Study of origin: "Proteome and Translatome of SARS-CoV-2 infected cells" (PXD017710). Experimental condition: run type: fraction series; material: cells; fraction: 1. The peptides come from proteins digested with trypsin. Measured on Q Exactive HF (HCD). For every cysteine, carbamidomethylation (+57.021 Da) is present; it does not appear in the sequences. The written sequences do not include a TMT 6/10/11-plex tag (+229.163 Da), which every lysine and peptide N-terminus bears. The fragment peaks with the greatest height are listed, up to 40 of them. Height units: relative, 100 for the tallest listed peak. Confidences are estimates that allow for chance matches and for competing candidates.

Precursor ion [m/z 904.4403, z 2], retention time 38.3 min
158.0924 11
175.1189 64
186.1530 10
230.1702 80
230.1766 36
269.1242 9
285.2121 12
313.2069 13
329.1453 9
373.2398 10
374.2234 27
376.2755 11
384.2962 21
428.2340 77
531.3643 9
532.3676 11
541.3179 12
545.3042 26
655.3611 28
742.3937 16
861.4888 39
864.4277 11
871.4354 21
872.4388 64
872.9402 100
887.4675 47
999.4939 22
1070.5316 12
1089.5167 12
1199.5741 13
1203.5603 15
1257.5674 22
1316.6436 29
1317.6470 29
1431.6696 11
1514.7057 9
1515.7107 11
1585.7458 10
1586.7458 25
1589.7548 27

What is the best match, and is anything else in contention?
M(ox)DLNSEQAEQLER, probability 99%

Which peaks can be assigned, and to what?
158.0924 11 y1-NH3+
175.1189 64 y1+
186.1530 10 unknown
230.1702 80 cleaved tag
230.1766 36 unknown
269.1242 9 unknown
285.2121 12 unknown
313.2069 13 unknown
329.1453 9 unknown
373.2398 10 unknown
374.2234 27 unknown
376.2755 11 unknown
384.2962 21 unknown
428.2340 77 b2-CH4SO+
531.3643 9 unknown
532.3676 11 unknown
541.3179 12 b3-CH4SO+
545.3042 26 y4+
655.3611 28 b4-CH4SO+
742.3937 16 b5-CH4SO+
861.4888 39 unknown
864.4277 11 unknown
871.4354 21 b6-CH4SO+
872.4388 64 prec-CH4SO++
872.9402 100 prec-CH4SO++ 13C
887.4675 47 unknown
999.4939 22 b7-CH4SO+
1070.5316 12 b8-CH4SO+
1089.5167 12 y9+
1199.5741 13 b9-CH4SO+
1203.5603 15 y10+
1257.5674 22 unknown
1316.6436 29 y11+
1317.6470 29 y11+ 13C
1431.6696 11 y12+
1514.7057 9 unknown
1515.7107 11 unknown
1585.7458 10 unknown
1586.7458 25 unknown
1589.7548 27 unknown